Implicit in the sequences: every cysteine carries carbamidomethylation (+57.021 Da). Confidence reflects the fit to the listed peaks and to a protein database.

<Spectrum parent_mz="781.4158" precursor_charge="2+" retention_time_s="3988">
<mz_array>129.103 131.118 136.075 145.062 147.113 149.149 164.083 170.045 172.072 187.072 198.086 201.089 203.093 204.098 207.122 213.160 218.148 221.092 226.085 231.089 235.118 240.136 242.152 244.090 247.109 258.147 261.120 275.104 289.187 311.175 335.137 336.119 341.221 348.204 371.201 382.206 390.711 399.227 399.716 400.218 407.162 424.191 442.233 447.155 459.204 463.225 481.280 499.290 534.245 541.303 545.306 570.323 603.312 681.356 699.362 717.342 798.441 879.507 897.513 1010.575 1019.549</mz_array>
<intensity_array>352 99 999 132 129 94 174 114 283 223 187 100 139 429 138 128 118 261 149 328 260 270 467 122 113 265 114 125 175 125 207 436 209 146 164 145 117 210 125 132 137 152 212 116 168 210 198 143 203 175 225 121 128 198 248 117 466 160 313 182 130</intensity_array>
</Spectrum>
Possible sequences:
- EKAAVEAVVLQYGNA | 50%
- EKAAVEAVVIQYGNA | 50%
Observed mass: 1560.817 Da
Peak annotations under the best match:
* 136.075 = imm Y
* 172.072 = internal GN
* 187.072 = y2-NH3
* 201.089 = internal EA
* 204.098 = y2
* 213.160 = internal VL
* 221.092 = internal YG
* 240.136 = b2-H2O
* 242.152 = internal LQ
* 244.090 = y3-NH3
* 258.147 = b2
* 261.120 = y3
* 311.175 = b3-H2O
* 335.137 = internal YGN
* 341.221 = internal VLQ
* 382.206 = b4-H2O
* 390.711 = b8-H2O++
* 399.227 = internal VEAV
* 399.716 = b8++
* 400.218 = b4
* 407.162 = y4-NH3
* 424.191 = y4
* 481.280 = b5-H2O
* 499.290 = b5
* 681.356 = b7-H2O
* 699.362 = b7
* 798.441 = b8
* 879.507 = b9-H2O
* 897.513 = b9
* 1010.575 = b10

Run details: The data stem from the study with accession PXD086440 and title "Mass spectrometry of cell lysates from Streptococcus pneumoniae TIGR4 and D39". Species listed for the study: Streptococcus pneumoniae TIGR4 and Streptococcus pneumoniae D39. Conditions of this sample: strain: TIGR4; genotype: wild type; material: cell lysate; extract: size-exclusion fractions 4-5, >10 kDa, SDS-PAGE band. Proteins were proteolysed with trypsin. Spectrometer: Q Exactive HF.